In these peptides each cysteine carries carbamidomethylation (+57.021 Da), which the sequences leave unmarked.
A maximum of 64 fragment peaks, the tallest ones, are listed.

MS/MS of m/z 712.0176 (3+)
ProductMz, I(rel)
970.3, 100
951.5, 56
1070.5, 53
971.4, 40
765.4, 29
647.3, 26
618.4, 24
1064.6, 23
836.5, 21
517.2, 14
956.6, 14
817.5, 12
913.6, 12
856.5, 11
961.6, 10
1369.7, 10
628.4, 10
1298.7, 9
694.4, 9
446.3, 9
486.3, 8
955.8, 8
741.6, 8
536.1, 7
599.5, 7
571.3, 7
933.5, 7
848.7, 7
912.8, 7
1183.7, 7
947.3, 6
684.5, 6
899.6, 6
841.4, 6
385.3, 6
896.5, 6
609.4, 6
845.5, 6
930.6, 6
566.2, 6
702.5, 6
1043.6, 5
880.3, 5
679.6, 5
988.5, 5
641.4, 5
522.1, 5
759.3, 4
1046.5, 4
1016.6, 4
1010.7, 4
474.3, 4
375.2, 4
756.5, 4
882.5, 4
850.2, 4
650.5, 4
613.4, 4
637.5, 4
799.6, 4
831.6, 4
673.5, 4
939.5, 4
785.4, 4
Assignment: RLDGEGIDDVIDAFTAAAER
Probability: 99%
Mods: none
Formula: C90H144N26O34
Calculated mass: 2133.0338 Da
Intensity explained: 43%
Backbone bonds with an ion: 14 of 19
Order not fixed by the main ion series: R1-D3, G4-E5, A18-R20
Fragment matches: 375.2 is y(3), 385.3 is b(3), 446.3 is y(4), 486.3 is b(9)^2, 517.2 is y(5), 571.3 is b(5), 618.4 is y(6), 628.4 is b(6), 741.6 is b(7), 765.4 is y(7), 836.5 is y(8), 856.5 is b(8), 951.5 is y(9), 1064.6 is y(10), 1070.5 is b(10), 1183.7 is b(11), 1298.7 is b(12), 1369.7 is b(13)

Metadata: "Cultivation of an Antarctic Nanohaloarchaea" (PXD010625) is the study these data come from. Sample details: run type: fraction series; organism: Candidatus Nanohaloarchaeum antarcticus with Halorubrum lacusprofundi (enrichment co-culture); material: cells (whole cell protein extract); extract: SDS-PAGE gel slice, in-gel trypsin digest; fraction: gel slice below 52 kDa. Digested with trypsin. Acquisition instrument: Orbitrap Fusion Lumos. Fragment tolerance: 0.5 m/z.